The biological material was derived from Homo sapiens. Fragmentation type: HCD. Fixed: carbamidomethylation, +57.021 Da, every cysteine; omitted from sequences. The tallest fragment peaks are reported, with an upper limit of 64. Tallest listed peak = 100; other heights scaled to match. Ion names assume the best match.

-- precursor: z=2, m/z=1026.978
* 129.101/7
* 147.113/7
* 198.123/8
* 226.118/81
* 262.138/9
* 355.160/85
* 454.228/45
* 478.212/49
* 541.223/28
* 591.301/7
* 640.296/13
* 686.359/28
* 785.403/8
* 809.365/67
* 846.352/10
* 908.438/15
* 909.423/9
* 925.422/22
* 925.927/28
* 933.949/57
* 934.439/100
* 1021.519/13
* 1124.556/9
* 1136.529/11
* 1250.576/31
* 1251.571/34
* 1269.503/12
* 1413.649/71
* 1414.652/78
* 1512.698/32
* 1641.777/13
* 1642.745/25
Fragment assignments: 147.11: y1; 262.14: y2; 478.21: y4; 591.30: y5; 809.37: y7; 908.44: y8; 1021.52: y9; 1136.53: y10; 1250.58: y11; 1413.65: y12; 1512.70: y13; 1641.78: y14; 933.95: y16^2; 541.22: b5; 640.30: b6; 129.10: y1-18; 925.42: y16-17^2; 198.12: internal-PQ-28; 226.12: internal-PQ; 355.16: internal-PQE; 454.23: internal-PQEV; 925.93: y16-17^2+i; 1251.57: y11+i; 1414.65: y12+i
Assignment: DAPQEVYNDIVSMISEDK (99%)
Modifications: none | Chemical formula: C87H137N21O34S | Share of listed intensity explained: 80% | Protein: Gastric triacylglycerol lipase (LIPF, P07098) | Species: Homo sapiens | Precursor neutral mass: 2051.941 Da | Order not fixed by the main ion series: D1-A2, P3-Q4, S12-M13, S15-E16